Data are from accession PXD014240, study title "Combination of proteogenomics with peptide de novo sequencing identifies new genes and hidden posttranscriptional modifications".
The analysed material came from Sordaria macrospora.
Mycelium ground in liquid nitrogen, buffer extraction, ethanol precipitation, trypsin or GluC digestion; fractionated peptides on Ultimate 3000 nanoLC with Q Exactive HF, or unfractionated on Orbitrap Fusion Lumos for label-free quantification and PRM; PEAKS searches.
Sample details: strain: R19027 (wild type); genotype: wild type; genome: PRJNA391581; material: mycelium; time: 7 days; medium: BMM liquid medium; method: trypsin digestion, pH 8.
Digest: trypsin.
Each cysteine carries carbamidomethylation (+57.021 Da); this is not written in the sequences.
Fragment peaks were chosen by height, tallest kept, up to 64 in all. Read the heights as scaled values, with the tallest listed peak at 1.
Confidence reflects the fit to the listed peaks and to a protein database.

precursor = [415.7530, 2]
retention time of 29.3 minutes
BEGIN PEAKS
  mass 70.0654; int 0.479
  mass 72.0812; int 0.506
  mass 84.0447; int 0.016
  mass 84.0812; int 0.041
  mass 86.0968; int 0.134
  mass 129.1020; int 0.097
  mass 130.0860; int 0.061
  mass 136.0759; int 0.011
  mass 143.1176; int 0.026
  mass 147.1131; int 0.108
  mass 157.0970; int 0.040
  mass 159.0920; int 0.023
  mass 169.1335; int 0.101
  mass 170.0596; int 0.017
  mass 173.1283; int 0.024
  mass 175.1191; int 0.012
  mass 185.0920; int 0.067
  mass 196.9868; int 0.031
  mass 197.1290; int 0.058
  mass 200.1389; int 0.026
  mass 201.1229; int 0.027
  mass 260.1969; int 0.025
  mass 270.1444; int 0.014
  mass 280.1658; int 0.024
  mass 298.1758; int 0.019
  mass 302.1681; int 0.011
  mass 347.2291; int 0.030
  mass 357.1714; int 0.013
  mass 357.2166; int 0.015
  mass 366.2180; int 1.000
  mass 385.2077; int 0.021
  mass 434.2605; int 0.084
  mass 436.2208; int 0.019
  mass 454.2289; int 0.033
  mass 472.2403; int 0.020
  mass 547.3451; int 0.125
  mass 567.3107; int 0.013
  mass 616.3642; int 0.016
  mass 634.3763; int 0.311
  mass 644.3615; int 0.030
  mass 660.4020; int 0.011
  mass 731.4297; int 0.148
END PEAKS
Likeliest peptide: VPSLSSIK, 0.99
Molecular formula: C37H67N9O12; Share of listed intensity explained: 92%; Bonds covered: 7 of 7; Protein: AAA+ ATPase domain-containing protein (SMACR_09086, A0A8S8ZFV6); Organism: Sordaria macrospora
Ions assigned: [(70.0654, "immonium P"), (72.0812, "immonium V"), (84.0812, "immonium K-17"), (86.0968, "immonium L/I"), (129.1020, "y1-18"), (130.0860, "y1-17"), (147.1131, "y1"), (157.0970, "internal-PS-28"), (169.1335, "a2"), (173.1283, "internal-SL-28"), (185.0920, "internal-PS"), (197.1290, "b2"), (201.1229, "internal-SL"), (260.1969, "y2"), (280.1658, "internal-PSL-18"), (298.1758, "internal-PSL"), (347.2291, "y3"), (357.2166, "y7-18^2"), (366.2180, "y7^2"), (385.2077, "internal-PSLS"), (434.2605, "y4"), (472.2403, "internal-PSLSS"), (547.3451, "y5"), (616.3642, "y6-18"), (634.3763, "y6"), (731.4297, "y7")]